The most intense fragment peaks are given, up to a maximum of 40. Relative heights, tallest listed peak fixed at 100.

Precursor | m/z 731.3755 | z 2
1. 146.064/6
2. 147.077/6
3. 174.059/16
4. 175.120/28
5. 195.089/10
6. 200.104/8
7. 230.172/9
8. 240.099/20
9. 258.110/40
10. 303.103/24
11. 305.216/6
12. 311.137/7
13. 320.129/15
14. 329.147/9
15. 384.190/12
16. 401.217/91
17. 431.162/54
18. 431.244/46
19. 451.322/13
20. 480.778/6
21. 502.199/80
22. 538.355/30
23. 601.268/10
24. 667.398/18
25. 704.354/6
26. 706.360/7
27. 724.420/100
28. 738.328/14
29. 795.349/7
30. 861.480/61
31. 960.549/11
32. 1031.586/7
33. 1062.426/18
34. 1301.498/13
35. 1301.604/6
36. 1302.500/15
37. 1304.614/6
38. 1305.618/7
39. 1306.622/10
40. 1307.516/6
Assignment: [Acetyl]-MEQAVHGESK[TMTpro]
P(correct): 99%
Modifications: acetylation on the N-terminus and a TMTpro tag on K10
Molecular formula: C55[13C]7H101N15[15N]2O21S
Calculated mass: 1460.7254 Da
Matched intensity: 70%
Bonds covered: 9 of 9
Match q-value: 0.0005
From protein: Sterol-4-alpha-carboxylate 3-dehydrogenase, decarboxylating (Nsdhl, Q9R1J0)
Position in protein: 1-10
Measured neutral mass: 1460.736 Da
Residues whose order the peaks leave open: none
Peak identities: 724.42 [y(4)], 502.20 [b(4)], 861.48 [y(5)], 431.16 [b(3)], 431.24 [y(5)^2+], 258.11 [int. EQ], 538.36 [y(2)], 303.10 [b(2)], 240.10 [int. EQ-H2O], 667.40 [y(3)], 174.06 [b(1)], 738.33 [b(6)], 451.32 [y(1)], 960.55 [y(6)], 195.09 [int. HG], 601.27 [b(5)], 329.15 [int. EQA], 200.10 [int. QA], 1031.59 [y(7)], 795.35 [b(7)], 311.14 [int. EQA-H2O], 305.22 [intact tag], 146.06 [a(1)], 480.78 [y(6)^2+]

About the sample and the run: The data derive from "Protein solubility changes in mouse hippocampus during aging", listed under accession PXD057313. The sample was taken from Mus musculus. Conditions of this sample: run type: fraction series; material: hippocampus; fraction: 20. Digest: trypsin. The instrument in this experiment was Orbitrap Exploris 480; ions were fragmented by HCD.